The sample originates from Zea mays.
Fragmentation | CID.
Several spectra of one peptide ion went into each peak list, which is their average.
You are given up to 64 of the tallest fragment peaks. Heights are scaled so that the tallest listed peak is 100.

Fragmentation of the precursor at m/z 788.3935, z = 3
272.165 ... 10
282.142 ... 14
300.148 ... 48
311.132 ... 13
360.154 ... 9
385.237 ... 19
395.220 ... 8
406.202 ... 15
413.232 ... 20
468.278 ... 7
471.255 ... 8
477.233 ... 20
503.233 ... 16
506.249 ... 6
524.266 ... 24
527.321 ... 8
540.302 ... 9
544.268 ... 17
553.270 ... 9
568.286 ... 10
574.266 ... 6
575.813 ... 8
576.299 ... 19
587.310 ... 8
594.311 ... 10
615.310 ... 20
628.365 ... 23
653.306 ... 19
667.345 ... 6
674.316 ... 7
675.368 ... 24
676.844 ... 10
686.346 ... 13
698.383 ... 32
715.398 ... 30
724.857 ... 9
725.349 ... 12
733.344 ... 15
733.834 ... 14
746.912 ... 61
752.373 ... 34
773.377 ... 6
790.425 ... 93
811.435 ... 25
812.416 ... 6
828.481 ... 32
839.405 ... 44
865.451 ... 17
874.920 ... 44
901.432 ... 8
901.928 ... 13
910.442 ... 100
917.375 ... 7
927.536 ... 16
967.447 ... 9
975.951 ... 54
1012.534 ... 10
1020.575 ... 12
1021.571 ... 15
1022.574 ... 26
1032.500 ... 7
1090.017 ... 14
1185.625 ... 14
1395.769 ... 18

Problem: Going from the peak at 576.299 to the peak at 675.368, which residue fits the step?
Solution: Spacing 99.069 -> valine (V), residue mass 99.068.

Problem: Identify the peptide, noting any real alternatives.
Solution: LADLMAATQDFSSSHIVVAGSSR
Est. probability: 99%
Competing matches: n/a

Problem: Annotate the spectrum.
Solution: 406.20 [y4] | 477.23 [y5] | 576.30 [y6] | 675.37 [y7] | 1012.53 [y10] | 667.35 [y13(2+)] | 724.86 [y14(2+)] | 839.41 [y16(2+)] | 874.92 [y17(2+)] | 910.44 [y18(2+)] | 975.95 [y19(2+)] | 1032.50 [y20(2+)] | 1090.02 [y21(2+)] | 300.15 [b3] | 413.23 [b4] | 544.27 [b5] | 615.31 [b6] | 686.35 [b7] | 901.43 [y18-H2O(2+)] | 901.93 [y18-NH3(2+)] | 967.45 [y19-NH3(2+)] | 282.14 [b3-H2O] | 395.22 [b4-H2O] | 272.17 [a3] | 385.24 [a4] | 587.31 [a6] | 360.15 [internal DLM] | 725.35 [y14(2+) M+1]

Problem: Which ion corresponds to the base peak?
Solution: The peak at m/z 910.442 is the ion y18(2+), which here means the last 18 residues (AATQDFSSSHIVVAGSSR), charge 2+.

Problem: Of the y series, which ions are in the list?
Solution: y4, y5, y6, y7, y10, y13, y14, y16, y17, y18, y19, y20 and y21.

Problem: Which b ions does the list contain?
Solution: b3, b4, b5, b6 and b7.

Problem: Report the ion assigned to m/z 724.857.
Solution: Peak at m/z 724.857, assigned y14(2+): the last 14 residues (DFSSSHIVVAGSSR), charge 2+.